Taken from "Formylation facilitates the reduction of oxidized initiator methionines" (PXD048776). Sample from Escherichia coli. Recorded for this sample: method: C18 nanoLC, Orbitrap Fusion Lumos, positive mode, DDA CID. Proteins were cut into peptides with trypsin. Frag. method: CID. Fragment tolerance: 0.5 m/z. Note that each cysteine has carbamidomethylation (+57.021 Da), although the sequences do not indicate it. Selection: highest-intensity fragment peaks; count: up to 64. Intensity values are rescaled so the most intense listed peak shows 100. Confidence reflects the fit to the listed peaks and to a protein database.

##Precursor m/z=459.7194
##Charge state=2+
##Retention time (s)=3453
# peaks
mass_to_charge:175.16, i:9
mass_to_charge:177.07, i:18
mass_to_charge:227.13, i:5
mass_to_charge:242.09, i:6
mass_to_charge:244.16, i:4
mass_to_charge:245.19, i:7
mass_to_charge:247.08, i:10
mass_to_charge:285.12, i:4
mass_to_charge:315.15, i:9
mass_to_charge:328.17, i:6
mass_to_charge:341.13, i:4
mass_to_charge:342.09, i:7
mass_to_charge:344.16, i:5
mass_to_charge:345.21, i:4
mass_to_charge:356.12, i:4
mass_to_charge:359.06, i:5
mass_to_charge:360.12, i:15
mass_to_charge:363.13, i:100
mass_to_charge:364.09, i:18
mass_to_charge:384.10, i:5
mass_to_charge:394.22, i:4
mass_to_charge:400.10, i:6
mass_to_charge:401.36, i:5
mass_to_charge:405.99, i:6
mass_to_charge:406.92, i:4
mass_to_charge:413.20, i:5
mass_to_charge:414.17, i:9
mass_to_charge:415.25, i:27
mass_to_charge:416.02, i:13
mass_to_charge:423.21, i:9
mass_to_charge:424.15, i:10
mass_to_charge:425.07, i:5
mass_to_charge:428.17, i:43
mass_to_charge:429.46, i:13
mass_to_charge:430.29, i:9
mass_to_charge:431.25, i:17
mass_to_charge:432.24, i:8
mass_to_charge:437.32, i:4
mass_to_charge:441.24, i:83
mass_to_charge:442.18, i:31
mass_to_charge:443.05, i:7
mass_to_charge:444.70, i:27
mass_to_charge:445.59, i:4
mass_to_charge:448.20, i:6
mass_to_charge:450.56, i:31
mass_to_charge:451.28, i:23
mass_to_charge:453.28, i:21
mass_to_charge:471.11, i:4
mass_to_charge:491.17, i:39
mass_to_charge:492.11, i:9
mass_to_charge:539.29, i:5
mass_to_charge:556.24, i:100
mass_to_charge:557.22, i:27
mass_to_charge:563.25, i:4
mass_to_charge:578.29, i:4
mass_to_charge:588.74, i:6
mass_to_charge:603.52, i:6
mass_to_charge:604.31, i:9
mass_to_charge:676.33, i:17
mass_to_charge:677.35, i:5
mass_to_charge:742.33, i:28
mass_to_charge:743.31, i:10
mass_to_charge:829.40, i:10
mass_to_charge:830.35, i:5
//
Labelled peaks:
ion	m/z
y2	177.07
y3	363.13
y4	491.17
y5	604.31
b3	315.15
b4	428.17
b5	556.24
b6	742.33
b7	829.40
b5-NH3	539.29
p-H2O^2	450.56
y3 isotope	364.09
y4 isotope	492.11
b5 isotope	557.22
b6 isotope	743.31
Interpretation: ADQIQWSA
Reliability: confident
Mods: none | Theoretical neutral mass: 917.4243 Da | Error: -0.1 ppm | Matched intensity: 47% | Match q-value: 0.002 | Protein: Isocitrate lyase (aceA, P0A9G6) | Taxon: Escherichia coli | Precursor neutral mass: 917.424 Da | Peptide ends: one end was not made by the enzyme | Order not fixed by the main ion series: A1-Q3